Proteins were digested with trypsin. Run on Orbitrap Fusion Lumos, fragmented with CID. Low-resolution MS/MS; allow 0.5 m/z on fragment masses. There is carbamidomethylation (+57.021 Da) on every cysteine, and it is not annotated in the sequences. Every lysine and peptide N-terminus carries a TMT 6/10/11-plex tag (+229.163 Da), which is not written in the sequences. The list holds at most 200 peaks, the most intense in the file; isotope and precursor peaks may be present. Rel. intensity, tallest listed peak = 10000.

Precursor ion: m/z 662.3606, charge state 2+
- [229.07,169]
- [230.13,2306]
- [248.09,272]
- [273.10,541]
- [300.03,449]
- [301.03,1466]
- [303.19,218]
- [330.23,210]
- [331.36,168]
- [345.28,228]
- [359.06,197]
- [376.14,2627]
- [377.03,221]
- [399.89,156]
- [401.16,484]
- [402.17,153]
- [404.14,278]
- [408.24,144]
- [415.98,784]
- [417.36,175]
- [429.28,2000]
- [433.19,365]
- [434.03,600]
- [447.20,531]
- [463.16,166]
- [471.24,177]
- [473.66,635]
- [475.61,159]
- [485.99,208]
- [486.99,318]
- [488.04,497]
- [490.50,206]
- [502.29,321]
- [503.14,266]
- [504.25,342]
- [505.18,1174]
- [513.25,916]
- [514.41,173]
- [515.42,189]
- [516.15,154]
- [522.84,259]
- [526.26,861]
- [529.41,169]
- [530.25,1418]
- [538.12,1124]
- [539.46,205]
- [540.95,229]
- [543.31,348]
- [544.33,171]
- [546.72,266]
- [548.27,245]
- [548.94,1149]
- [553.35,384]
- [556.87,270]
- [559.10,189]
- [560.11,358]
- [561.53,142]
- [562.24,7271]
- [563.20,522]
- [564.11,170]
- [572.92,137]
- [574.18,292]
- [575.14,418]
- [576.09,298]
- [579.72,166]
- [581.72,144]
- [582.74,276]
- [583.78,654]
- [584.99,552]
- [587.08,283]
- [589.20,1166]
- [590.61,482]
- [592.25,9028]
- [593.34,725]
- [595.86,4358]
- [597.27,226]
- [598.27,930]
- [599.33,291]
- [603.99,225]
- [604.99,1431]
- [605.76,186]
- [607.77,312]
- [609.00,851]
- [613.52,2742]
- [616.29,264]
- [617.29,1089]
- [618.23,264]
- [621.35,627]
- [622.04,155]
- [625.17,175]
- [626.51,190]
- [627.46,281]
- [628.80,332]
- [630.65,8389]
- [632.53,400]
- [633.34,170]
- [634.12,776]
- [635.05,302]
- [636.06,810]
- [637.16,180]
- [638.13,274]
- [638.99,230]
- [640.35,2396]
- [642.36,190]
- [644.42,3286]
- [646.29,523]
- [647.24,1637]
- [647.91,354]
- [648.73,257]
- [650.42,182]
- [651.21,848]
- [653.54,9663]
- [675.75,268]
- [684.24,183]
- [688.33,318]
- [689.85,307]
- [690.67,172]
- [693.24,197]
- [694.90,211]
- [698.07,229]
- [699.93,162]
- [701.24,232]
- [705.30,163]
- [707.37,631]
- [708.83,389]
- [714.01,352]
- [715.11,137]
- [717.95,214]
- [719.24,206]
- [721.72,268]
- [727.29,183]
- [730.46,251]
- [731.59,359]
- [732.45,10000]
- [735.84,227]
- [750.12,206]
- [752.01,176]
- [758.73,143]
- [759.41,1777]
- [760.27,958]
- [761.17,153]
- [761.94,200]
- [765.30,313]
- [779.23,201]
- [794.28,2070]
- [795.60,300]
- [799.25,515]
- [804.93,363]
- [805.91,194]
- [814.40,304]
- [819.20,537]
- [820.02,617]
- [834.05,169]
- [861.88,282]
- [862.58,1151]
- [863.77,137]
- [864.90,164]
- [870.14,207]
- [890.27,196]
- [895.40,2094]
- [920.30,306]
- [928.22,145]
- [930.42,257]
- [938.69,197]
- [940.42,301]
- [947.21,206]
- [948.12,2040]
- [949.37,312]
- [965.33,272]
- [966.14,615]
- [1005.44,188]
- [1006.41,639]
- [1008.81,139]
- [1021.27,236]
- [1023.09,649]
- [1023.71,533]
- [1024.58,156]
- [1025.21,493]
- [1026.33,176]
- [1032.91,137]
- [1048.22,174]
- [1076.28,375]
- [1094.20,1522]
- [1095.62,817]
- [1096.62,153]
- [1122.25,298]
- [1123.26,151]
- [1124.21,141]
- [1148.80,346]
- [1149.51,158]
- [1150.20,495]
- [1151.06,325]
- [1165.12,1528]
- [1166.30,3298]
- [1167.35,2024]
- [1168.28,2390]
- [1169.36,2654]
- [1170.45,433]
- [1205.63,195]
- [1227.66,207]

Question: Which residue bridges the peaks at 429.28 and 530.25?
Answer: The step is 100.97; threonine (T) has residue mass 101.05 and matches it.

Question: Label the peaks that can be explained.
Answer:
y1 +K	376.14
y2 +E	505.18
y3 +S	592.25
y4 +D	707.37
y5 +S	794.28
y6 +T	895.40
b1 +A	301.03
b2 +Q	429.28
b3 +T	530.25
b4 +S	617.29
b5 +D	732.45
b7 +SE	948.12
b3-17	513.25
b7-18	930.42
a1	273.10
a2	401.16
a3	502.29
prec-18^2+	653.54
y1 13C	377.03
b3-17 13C	514.41
y3 13C	593.34
b4 13C	618.23

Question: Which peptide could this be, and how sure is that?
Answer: AQTSDSEK
Chance of being right: 99%

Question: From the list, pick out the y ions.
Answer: y1, y2, y3, y4, y5 and y6.

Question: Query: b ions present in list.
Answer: b1, b2, b3, b4, b5 and b7.